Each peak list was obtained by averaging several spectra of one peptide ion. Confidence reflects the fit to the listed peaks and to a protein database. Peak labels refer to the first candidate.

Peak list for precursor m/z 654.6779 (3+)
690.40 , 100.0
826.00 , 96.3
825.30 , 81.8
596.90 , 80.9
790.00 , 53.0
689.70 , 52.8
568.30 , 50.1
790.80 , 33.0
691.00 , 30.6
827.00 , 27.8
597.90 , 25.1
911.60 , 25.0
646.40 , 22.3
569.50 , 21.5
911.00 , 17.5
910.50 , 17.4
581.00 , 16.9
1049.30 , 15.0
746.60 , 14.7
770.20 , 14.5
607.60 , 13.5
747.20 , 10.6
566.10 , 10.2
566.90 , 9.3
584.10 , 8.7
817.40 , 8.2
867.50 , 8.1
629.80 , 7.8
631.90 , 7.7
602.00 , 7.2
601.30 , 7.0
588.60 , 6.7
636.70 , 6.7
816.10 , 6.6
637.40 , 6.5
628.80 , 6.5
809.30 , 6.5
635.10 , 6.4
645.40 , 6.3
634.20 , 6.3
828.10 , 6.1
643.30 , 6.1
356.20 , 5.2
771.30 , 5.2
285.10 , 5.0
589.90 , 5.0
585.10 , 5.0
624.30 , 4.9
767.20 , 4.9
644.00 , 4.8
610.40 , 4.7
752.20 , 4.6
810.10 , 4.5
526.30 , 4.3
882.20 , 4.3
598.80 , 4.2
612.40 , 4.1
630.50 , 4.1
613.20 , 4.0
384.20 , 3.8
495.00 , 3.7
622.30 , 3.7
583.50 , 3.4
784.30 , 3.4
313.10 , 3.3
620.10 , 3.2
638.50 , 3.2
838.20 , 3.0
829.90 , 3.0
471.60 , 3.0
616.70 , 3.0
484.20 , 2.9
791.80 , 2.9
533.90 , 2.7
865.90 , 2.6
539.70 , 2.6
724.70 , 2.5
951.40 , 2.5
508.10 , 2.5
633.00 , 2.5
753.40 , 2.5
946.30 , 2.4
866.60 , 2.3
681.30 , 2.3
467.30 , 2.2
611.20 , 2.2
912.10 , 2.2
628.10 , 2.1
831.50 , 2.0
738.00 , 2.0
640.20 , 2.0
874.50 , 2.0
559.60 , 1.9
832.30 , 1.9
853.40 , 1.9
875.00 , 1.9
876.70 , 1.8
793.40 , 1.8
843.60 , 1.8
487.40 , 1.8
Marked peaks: y12++ (568.30), y13++ (596.90), y14++ (689.70), y15++ (746.60), y16++ (790.00), y17++ (825.30), y19++ (910.50), b7 (584.10), b8 (770.20), b7-H2O (566.10), b8 13C (771.30)
Best match: AAGIASLWGPAHGGANEAALK, probability 99%
PTMs: none
Formula: C87H136N26O26
Calculated mass: 1961.0119 Da
Share of listed intensity explained: 34%
Protein match: Citrate synthase (gltA, P0ABH7)
Protein positions: 254-274
Taxon: Escherichia coli

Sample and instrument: Species: Escherichia coli. Fragmentation | CID. Fragment masses are of low resolution, good to about 0.5 m/z.